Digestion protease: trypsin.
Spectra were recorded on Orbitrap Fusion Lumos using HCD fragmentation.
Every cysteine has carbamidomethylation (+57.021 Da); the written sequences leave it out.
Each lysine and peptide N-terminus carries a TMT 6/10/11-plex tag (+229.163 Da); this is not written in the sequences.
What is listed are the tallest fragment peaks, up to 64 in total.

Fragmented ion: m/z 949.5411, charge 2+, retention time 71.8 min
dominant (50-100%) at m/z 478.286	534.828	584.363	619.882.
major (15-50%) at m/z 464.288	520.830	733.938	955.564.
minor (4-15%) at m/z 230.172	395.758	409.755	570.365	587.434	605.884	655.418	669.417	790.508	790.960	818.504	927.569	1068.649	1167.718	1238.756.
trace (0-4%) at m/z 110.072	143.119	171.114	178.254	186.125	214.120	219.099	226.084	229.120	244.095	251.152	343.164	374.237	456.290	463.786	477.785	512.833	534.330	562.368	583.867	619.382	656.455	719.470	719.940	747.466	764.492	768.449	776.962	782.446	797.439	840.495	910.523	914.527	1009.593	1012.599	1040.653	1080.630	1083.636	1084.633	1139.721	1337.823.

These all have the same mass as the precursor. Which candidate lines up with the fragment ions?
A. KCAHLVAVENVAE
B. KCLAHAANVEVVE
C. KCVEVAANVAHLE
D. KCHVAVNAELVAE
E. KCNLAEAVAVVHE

KCAHLVAVENVAE, option A. The b and y ion matches total 15 for A, 3 for B, 2 for C, 5 for D and 2 for E.

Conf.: very strong
Fragment annotation:
- 110.072: immonium H
- 143.119: VA-CO internal
- 171.114: VA internal
- 186.125: NV-CO internal
- 214.120: NV internal
- 219.099: y2
- 226.084: EN-H2O internal
- 229.120: VE internal
- 230.172: tag ion
- 244.095: EN internal
- 251.152: HL internal
- 343.164: VEN internal
- 584.363: b6^2
- 587.434: b1
- 619.882: b7^2
- 669.417: b8^2
- 719.470: a2
- 733.938: b9^2
- 747.466: b2
- 782.446: b10-NH3^2
- 790.508: a3
- 790.960: b10^2
- 818.504: b3
- 840.495: b11^2
- 927.569: a4
- 955.564: b4
- 1040.653: a5
- 1068.649: b5
- 1139.721: a6
- 1167.718: b6
- 1238.756: b7
- 1337.823: b8